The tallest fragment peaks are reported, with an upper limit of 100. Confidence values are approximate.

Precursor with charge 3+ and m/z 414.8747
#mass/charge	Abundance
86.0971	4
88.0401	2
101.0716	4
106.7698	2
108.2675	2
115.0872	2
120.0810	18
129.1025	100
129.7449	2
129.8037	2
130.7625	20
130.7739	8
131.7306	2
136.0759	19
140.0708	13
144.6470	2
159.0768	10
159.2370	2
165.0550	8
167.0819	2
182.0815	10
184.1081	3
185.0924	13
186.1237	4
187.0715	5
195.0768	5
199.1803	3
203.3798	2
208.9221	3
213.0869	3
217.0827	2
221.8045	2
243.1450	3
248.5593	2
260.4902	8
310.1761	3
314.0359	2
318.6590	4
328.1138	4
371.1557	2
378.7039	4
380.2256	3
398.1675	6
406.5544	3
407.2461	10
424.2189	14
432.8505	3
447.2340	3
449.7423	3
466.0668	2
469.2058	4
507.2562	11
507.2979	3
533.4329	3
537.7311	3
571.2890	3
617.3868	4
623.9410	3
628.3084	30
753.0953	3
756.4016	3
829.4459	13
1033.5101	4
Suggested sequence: QTDAAKGFGGKY - firm, 99%
Modifications: none
Formula: C55H83N15O18
Precursor error: -1.4 ppm
Backbone bonds with an ion: 8 of 11
Taxon: Homo sapiens
Observed mass: 1241.602 Da
Residues whose order the peaks leave open: Q1-T2
Peaks accounted for: 182.08: y1; 310.18: y2; 424.22: y4; 571.29: y5; 628.31: y6; 756.40: y7; 378.70: y7^2; 449.74: y9^2; 507.26: y10^2; 213.09: b2-17; 328.11: b3-17; 398.17: b4-18; 469.21: b5-18; 101.07: a1; 243.15: GGK internal; 88.04: immonium D; 120.08: immonium F; 136.08: immonium Y

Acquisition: Taxonomy: Homo sapiens. Sample conditions: material: ovarian tumor tissue; clinical group: high-grade serous ovarian carcinoma; extract: MHC class I immunoprecipitated peptides (W6/32). The experiment did not involve protease digestion of the sample. The spectra were recorded on Q Exactive HF.